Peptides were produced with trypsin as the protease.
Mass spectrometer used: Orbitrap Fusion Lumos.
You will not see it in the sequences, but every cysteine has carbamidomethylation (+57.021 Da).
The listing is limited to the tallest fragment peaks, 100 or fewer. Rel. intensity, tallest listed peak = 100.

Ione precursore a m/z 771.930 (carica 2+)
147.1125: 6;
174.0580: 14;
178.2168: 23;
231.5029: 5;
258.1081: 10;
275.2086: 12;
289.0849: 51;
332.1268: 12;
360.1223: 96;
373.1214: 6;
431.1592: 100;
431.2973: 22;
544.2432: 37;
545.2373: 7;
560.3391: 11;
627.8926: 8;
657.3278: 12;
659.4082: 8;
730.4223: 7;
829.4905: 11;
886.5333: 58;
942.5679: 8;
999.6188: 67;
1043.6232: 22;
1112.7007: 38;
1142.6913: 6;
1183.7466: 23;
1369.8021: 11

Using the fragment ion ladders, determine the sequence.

The precursor, m/z 771.930 with charge state 2+, has neutral mass 1541.845 Da.

Starting from water plus a proton (19.018), the y series reads from the C-terminus:
y1 147.1125: +128.0947 = K
y2 275.2086: +128.0961 = K
y ion 431.2973: +156.0887 = a gap that could be R, or G + V
y ion 560.3391: +129.0418 = E
y ion 659.4082: +99.0691 = V
y ion 886.5333: +227.1251 = a gap that could be A + R, or L/I + N, or Q + V
y ion 999.6188: +113.0855 = L/I
y ion 1112.7007: +113.0819 = L/I
y ion 1183.7466: +71.0459 = A
y ion 1369.8021: +186.0555 = a gap that could be A + D, or E + G
From the final y ion to the full peptide (MH+): 173.05 = M with the terminal +42.01

Reading the b ions from the N-terminus, with a proton (1.007) as the start:
b1 174.0580: +173.0507 = M with the terminal +42.01
b2 289.0849: +115.0269 = D
b3 360.1223: +71.0374 = A
b4 431.1592: +71.0369 = A
b5 544.2432: +113.0840 = L/I
b6 657.3278: +113.0846 = L/I

The steps fix (+42.01)-MDAALL[227.1251]VE[156.0887]KK, where a mass stands for residues that they leave open. Any L could be I.

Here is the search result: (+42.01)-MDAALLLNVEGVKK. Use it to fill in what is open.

227.1251 Da is LN, whose residues add up to 227.127.
156.0887 Da is GV, whose residues add up to 156.090.
The peptide's calculated mass is 1541.849 Da.

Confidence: 99%
Ions assigned:
ion	m/z
y1	147.1125
y2	275.2086
y4	431.2973
y5	560.3391
y6	659.4082
y8	886.5333
y9	999.6188
y10	1112.7007
y11	1183.7466
y12^2	627.8926
y13	1369.8021
b1	174.0580
b2	289.0849
b3	360.1223
b4	431.1592
b5	544.2432
b6	657.3278
a3	332.1268
DAA internal	258.1081